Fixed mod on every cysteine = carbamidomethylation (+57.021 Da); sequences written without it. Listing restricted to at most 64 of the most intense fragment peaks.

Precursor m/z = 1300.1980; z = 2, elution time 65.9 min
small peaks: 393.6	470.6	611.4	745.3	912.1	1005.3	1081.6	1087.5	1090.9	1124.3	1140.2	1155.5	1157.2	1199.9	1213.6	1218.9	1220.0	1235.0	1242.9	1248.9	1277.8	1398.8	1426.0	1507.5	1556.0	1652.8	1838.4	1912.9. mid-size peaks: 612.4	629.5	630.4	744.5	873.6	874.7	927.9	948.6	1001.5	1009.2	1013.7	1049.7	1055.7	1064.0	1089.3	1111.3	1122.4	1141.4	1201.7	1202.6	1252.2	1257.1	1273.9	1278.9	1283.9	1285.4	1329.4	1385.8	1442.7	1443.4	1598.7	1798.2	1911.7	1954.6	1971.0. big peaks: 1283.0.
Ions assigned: {"611.4": "y5-H2O", "612.4": "y5-NH3", "629.5": "y5", "630.4": "y5 13C", "744.5": "y6", "745.3": "y6 13C", "873.6": "y7", "874.7": "y7 13C", "1001.5": "y8", "1013.7": "y17++", "1064.0": "y18++", "1201.7": "y10", "1257.1": "y22++", "1398.8": "b13", "1442.7": "y12", "1556.0": "y13", "1598.7": "b15", "1652.8": "y14-NH3", "1798.2": "y15", "1911.7": "y16", "1912.9": "y16 13C", "1971.0": "b18"}
Peptide call: SNASLTNNQNLIQSLKEDLNKVR
ID confidence: secure
Molecular formula: C108H187N35O39
Monoisotopic mass: 2598.3725 Da
Error: +3.4 ppm
Explained intensity: 37%
Bonds covered: 12 of 22
From protein: Nucleoprotein TPR (TPR, P12270)
Protein positions: 1385-1407
Observed mass: 2598.381 Da
Stretches of unproven order: N2-L5, Q9-N10, I12-Q13, S14-L15, L19-R23

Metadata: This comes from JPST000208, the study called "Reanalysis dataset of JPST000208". The material is from Homo sapiens. Recorded for this sample: material: cultured cells; health: colorectal cancer; mixed cell lines: SW480 (non-metastatic) and SW620 (metastatic). The digest was prepared with trypsin. The instrument in this experiment was LTQ Orbitrap Velos. Fragment masses are of low resolution, good to about 0.5 m/z.